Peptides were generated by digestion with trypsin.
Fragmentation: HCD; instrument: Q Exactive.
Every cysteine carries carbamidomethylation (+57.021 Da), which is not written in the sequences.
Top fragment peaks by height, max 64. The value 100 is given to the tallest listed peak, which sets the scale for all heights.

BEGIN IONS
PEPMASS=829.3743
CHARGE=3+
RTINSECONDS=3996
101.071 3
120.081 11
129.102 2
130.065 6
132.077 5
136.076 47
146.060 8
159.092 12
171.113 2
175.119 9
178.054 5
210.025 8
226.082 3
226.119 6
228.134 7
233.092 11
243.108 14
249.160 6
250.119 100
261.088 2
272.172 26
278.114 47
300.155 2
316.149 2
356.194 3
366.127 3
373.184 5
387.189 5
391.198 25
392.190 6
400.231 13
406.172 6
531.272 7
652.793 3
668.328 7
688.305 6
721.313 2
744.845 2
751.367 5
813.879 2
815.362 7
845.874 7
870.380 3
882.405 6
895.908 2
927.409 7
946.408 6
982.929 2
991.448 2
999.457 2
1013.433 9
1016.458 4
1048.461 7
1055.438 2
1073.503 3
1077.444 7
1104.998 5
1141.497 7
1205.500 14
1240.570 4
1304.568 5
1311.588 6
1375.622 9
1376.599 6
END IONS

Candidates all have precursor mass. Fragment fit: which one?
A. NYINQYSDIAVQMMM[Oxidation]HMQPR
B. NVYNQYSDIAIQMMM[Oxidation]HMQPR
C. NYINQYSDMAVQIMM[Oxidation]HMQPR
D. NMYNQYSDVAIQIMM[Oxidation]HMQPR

A

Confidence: 0.95
Peak annotations: 101.071 imm Q | 136.076 imm Y | 171.113 internal AV | 175.119 y1+ | 226.119 internal QP | 228.134 internal IN | 243.108 internal NQ | 250.119 a2+ | 261.088 b2-NH3+ | 272.172 y2+ | 278.114 b2+ | 300.155 internal DIA | 316.149 internal SDI | 356.194 internal INQ | 366.127 internal YSD | 373.184 b3-H2O+ | 387.189 internal SDIA | 391.198 b3+ | 400.231 y3+ | 406.172 internal NQY | 531.272 y4+ | 652.793 y10++ | 668.328 y5+ | 688.305 y11++ | 744.845 y12++ | 751.367 y6-CH4SO+ | 813.879 y14-CH4SO++ | 815.362 y6+ | 845.874 y14++ | 882.405 y7-CH4SO+ | 927.409 y15++ | 946.408 y7+ | 982.929 y16-NH3++ | 991.448 y16++ | 1016.458 y17-CH4SO++ | 1048.461 y17++ | 1077.444 y8+ | 1104.998 y18++ | 1141.497 y9-CH4SO+ | 1205.500 y9+ | 1240.570 y10-CH4SO+ | 1304.568 y10+ | 1375.622 y11+